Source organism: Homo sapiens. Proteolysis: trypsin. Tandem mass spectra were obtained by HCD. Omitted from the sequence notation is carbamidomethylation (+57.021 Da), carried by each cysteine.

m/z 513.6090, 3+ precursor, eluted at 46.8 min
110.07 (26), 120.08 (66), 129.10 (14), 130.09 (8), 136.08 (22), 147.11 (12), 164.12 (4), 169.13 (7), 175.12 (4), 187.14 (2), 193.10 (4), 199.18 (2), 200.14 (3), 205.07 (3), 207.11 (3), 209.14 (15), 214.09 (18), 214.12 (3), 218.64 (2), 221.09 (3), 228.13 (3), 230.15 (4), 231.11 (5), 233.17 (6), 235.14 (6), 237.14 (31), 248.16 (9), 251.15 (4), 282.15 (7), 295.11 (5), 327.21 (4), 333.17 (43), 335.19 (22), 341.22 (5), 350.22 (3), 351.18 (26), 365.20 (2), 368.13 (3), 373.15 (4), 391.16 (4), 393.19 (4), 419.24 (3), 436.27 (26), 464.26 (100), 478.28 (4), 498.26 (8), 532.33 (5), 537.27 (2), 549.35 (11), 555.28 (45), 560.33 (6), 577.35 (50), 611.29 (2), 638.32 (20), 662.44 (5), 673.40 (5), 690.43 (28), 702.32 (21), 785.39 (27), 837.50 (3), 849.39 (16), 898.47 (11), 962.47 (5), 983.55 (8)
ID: HVNILLFM[Oxidation]GYSTK
Probability: 99%
PTMs: oxidation on M8
Formula: C71H111N17O19S
Theoretical neutral mass: 1537.7963 Da
Error: +5.8 ppm
Share of listed intensity explained: 87%
Backbone bonds with an ion: 11 of 12
Source protein: Serine/threonine-protein kinase B-raf (BRAF, P15056)
Protein positions: 510-522
Taxon: Homo sapiens
Measured neutral mass: 1537.805 Da
Order taken from the database: H1-V2
Peak assignments: y1 at 147.11, y2 at 248.16, y3 at 335.19, y4 at 498.26, y5 at 555.28, y6 at 702.32, y7 at 849.39, y8 at 962.47, b2 at 237.14, b3 at 351.18, b4 at 464.26, b5 at 577.35, b6 at 690.43, b7 at 837.50, y1-H2O at 129.10, y1-NH3 at 130.09, y2-H2O at 230.15, y5-H2O at 537.27, y6-CH4SO at 638.32, y7-CH4SO at 785.39, y8-CH4SO at 898.47, b3-H2O at 333.17, b5-NH3 at 560.33, b6-NH3 at 673.40, a2 at 209.14, a4 at 436.27, a5 at 549.35, a6 at 662.44, int. GY-CO at 193.10, int. NI-CO at 200.14, int. M[Oxidation]G at 205.07, int. VN at 214.12, int. GY at 221.09, int. NI at 228.13, int. FM[Oxidation] at 295.11, int. VNI at 327.21, int. NIL at 341.22, int. M[Oxidation]GY at 368.13, imm. H at 110.07, imm. F at 120.08, imm. Y at 136.08